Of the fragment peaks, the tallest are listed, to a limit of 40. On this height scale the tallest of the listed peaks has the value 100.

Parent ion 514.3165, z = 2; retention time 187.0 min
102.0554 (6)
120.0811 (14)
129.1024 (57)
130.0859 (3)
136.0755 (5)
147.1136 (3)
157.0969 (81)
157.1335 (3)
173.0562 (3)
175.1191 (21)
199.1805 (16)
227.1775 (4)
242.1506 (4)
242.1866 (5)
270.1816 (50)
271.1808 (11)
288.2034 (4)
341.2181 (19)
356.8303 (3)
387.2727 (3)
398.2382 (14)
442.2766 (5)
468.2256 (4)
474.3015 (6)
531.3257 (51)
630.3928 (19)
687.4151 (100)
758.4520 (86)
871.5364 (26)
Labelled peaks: y1 +R at 175.1191, y2 +L at 288.2034, y3 +V at 387.2727, y4 +S at 474.3015, y5 +G at 531.3257, y6 +V at 630.3928, y7 +G at 687.4151, y8 +A at 758.4520, y9 +L at 871.5364, b1 +[Carbamyl]-L at 157.0969, b2 +L at 270.1816, b3 +A at 341.2181, b4 +G at 398.2382, a1 at 129.1024, a2 at 242.1866, LAG internal at 242.1506
Top hit: [Carbamyl]-LLAGVGSVLR
Certainty: probable
Also possible: nothing close
Monoisotopic mass: 1026.6186 Da
Intensity explained: 87%
Neutral mass: 1026.618 Da
Order not fixed by the main ion series: none

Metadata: The peptides come from proteins digested with trypsin. Instrument of acquisition: Q Exactive.